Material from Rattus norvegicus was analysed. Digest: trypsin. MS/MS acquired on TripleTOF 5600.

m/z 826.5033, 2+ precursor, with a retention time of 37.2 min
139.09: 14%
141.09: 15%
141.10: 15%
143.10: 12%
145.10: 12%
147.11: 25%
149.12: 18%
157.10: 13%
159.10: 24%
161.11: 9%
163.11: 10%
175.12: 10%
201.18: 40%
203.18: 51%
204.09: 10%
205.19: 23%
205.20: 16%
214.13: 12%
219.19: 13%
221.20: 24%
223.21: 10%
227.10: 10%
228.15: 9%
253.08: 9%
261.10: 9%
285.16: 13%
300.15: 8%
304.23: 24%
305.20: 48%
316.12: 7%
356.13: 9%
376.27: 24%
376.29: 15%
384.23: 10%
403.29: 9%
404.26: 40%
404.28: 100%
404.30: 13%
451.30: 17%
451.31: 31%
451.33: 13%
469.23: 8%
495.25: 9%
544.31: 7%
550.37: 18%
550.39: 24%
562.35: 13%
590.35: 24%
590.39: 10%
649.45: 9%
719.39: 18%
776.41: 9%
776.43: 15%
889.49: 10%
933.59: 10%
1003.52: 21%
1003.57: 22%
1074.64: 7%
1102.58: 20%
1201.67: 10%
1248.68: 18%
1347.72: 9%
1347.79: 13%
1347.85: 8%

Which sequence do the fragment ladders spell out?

The precursor is at m/z 826.5033, its charge is 2+, and its neutral mass is 1650.992 Da.

With water plus a proton (19.018) as the starting point, the y ladder from the C-terminus reads:
y1 451.31: +432.29 = K(+304.21)
y2 550.39: +99.08 = V
y3 649.45: +99.06 = V
y? 933.59: +284.14 = tentatively F + H, or Q + R, order unknown
Last y ion to whole peptide (MH+): 718.41 = a gap (residues unknown)

b ladder, read from the N-terminal end, beginning with a proton (1.007):
b1 404.28: +403.27 = V with the terminal +304.21
b2 590.35: +186.07 = W
b3 719.39: +129.04 = E
b5 889.49: +170.10 = tentatively A + V, or G + L/I, order unknown
b6 1003.52: +114.03 = N
b8 1201.67: +198.15 = possibly V + V
MH+ minus water minus the last b ion: 432.32 = K(+304.21)

Result: (itraq8)-VWE[gap 170.10]NVVK(itraq8), incomplete where a mass is shown.

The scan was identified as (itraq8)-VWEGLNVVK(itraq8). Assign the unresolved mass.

The gap of 170.10 is GL, calculated 170.106.
The whole peptide comes to 1650.992 Da, against 1650.992 measured.

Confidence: 0.99
Assigned peaks: 300.15 (internal EGL); 404.28 (b1); 451.31 (y1); 550.39 (y2); 562.35 (a2); 590.35 (b2); 649.45 (y3); 719.39 (b3); 776.43 (b4); 889.49 (b5); 933.59 (y6); 1003.52 (b6); 1201.67 (b8)